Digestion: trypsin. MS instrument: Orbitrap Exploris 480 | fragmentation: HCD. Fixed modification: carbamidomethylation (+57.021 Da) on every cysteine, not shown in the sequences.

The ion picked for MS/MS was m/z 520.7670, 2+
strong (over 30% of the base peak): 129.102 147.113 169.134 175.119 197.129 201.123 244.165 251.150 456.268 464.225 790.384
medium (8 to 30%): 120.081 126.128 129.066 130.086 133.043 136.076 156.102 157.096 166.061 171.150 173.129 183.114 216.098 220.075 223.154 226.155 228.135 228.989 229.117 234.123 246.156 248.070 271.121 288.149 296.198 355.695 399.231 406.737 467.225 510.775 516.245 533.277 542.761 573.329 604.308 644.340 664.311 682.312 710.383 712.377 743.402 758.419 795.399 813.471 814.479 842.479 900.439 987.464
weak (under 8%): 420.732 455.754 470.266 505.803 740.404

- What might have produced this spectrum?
  IHWTQEAR (strong, 95%)

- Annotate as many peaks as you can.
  [(175.119, "y1"), (246.156, "y2"), (604.308, "y5"), (790.384, "y6"), (464.225, "y7++"), (251.150, "b2"), (223.154, "a2")]

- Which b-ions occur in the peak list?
  b2.